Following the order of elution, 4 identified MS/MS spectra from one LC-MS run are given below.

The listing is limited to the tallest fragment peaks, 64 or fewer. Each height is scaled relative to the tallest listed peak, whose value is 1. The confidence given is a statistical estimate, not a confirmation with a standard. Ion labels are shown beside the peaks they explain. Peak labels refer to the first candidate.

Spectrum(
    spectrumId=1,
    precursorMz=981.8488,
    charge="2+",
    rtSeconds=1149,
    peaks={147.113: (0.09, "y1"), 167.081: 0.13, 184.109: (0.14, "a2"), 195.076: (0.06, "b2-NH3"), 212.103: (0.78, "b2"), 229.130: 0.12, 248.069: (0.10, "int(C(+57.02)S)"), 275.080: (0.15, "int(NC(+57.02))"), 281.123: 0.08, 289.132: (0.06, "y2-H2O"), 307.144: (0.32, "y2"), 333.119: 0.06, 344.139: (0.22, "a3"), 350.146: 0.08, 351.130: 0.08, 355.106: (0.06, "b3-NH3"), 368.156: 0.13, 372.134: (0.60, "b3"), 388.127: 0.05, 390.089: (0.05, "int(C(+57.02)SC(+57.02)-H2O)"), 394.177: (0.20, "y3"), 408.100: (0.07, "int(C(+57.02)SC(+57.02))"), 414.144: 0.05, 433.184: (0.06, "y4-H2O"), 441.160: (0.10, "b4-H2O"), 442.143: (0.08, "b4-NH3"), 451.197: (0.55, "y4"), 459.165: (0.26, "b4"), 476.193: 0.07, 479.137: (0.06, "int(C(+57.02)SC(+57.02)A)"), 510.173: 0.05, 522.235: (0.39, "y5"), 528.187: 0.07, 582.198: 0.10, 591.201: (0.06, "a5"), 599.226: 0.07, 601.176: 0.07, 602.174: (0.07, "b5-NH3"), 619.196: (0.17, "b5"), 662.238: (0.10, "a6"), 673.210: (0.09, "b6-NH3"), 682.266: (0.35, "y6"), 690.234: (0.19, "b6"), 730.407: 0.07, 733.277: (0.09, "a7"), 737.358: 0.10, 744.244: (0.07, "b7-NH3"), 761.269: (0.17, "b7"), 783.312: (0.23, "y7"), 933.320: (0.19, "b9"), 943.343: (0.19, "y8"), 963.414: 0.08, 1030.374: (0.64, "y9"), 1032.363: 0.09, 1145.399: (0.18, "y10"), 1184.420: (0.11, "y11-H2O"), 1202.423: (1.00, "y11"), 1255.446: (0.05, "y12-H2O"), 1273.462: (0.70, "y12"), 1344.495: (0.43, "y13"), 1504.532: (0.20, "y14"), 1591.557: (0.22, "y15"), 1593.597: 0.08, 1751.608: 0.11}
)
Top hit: PNC(+57.02)SC(+57.02)AAGDSC(+57.02)TC(+57.02)AGSC(+57.02)K, probability 99%
PTMs: carbamidomethylation on C3, carbamidomethylation on C5, carbamidomethylation on C11, carbamidomethylation on C13 and carbamidomethylation on C17 | Bonds covered: 16 of 17

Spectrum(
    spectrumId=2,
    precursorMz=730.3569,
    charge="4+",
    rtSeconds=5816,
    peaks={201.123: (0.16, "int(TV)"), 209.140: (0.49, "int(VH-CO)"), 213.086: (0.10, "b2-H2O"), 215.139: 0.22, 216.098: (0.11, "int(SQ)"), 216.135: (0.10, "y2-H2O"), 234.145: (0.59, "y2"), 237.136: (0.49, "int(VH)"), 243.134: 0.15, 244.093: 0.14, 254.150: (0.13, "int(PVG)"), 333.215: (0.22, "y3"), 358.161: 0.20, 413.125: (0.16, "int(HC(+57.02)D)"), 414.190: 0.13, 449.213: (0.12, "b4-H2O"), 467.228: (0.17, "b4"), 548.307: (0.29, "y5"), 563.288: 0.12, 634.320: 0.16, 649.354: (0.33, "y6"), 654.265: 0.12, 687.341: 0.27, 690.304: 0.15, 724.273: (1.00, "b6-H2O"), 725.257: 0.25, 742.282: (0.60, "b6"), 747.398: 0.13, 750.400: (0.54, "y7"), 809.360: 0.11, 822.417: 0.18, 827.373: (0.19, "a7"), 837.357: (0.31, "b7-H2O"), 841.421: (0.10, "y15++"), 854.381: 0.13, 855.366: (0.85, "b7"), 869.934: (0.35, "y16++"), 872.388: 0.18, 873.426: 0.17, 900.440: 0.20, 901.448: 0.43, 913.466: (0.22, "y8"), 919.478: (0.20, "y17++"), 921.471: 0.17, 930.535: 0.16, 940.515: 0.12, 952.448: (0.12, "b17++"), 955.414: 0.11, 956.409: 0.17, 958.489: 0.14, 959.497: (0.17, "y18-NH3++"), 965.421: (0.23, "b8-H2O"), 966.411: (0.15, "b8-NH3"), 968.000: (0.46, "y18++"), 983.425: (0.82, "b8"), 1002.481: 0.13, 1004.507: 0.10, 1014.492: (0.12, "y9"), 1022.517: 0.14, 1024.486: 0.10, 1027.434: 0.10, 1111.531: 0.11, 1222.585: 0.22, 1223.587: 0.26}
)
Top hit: ETVHC(+57.02)DLQPVGPERGEVTYTTSQVSK selected as M+1, probability 90%
PTMs: carbamidomethylation on C5 | Bonds covered: 14 of 25

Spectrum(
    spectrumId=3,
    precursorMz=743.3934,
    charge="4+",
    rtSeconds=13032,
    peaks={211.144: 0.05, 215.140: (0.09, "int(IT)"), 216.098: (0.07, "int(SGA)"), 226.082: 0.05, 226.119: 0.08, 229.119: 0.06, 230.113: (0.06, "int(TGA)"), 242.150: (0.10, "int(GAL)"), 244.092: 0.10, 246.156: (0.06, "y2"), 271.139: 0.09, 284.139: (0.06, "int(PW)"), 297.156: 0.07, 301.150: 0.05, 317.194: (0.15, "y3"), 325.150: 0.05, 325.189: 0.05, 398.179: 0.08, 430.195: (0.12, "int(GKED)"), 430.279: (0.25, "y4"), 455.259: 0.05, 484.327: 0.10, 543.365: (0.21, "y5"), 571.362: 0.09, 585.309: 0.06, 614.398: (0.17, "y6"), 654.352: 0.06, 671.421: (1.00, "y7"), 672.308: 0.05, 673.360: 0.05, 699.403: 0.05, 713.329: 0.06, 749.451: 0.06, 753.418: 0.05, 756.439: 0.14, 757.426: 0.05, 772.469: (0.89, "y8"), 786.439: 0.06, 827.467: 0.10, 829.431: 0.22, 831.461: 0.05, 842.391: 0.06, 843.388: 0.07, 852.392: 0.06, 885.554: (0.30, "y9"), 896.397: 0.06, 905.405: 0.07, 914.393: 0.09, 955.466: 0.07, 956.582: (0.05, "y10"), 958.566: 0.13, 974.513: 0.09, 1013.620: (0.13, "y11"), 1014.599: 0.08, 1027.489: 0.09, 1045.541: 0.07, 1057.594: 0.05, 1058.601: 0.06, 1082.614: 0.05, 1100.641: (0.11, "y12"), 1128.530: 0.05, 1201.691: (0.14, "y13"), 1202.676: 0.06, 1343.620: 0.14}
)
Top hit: (+42.01)-SMVQVRGKEDPWNSITSGALTGAILAAR, probability 90%
PTMs: acetylation on the N-terminus | Bonds covered: 12 of 27

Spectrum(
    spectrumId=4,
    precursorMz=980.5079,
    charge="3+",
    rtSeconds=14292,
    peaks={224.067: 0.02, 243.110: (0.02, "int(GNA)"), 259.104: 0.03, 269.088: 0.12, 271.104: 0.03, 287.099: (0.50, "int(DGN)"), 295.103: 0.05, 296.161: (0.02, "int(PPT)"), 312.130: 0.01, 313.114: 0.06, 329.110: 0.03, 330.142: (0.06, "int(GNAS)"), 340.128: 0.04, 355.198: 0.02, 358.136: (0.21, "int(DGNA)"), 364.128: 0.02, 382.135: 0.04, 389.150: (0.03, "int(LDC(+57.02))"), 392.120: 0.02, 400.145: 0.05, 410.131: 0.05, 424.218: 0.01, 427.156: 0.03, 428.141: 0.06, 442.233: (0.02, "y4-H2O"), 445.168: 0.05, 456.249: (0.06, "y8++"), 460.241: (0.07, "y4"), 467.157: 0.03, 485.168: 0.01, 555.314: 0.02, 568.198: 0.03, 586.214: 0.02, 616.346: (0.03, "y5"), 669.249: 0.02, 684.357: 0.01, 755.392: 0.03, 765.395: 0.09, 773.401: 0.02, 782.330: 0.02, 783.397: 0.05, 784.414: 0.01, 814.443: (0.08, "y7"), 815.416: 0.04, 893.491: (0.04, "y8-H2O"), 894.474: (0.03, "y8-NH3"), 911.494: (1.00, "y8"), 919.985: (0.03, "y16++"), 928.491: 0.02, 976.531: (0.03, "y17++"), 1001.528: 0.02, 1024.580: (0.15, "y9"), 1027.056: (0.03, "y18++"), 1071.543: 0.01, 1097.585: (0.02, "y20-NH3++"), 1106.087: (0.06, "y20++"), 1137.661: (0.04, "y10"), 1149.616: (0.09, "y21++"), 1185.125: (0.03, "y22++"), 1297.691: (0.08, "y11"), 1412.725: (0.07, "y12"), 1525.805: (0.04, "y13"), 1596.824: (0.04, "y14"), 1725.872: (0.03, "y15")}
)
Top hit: RKDGNASGTTLLEALDC(+57.02)ILPPTRPTDK, probability 90%
PTMs: carbamidomethylation on C17 | Bonds covered: 17 of 26

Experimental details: The analysed material came from Homo sapiens. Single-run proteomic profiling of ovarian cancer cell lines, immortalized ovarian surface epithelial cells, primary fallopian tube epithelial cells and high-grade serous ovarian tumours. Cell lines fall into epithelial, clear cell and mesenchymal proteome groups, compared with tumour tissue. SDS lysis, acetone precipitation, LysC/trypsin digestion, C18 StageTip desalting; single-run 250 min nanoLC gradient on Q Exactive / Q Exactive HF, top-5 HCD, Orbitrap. Sample details: material: cell line; strain: HEYA8. The peptide ions were fragmented by HCD.